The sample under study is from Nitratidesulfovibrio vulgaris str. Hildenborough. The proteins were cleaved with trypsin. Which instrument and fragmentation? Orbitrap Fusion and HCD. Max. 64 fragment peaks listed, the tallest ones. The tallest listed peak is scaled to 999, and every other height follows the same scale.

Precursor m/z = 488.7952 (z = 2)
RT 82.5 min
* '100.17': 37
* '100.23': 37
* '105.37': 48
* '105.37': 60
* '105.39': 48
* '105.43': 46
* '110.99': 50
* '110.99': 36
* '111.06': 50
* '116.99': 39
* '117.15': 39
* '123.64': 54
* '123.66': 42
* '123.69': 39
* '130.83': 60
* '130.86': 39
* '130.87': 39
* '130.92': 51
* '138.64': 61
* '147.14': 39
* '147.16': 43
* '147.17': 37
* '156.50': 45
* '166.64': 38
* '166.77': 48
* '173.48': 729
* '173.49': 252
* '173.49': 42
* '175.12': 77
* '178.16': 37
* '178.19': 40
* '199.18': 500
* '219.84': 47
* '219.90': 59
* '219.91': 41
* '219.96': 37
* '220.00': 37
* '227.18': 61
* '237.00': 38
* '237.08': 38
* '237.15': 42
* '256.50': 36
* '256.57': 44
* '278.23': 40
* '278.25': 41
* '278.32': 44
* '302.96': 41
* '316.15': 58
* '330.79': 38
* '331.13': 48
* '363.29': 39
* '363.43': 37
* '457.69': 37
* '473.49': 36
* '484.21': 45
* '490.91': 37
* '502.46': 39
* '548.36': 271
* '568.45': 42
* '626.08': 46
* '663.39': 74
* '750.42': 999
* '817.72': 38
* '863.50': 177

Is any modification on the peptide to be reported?
None.

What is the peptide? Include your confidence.
LISDLFLR
Certainty: secure, 99%

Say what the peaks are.
750.42: y6, 199.18: a2, 548.36: y4, 863.50: y7, 175.12: y1, 663.39: y5, 227.18: b2, 316.15: internal-ISD

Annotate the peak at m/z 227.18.
Identity of m/z 227.18: b2 - the first 2 residues (LI), charge 1+.

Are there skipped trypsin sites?
None present.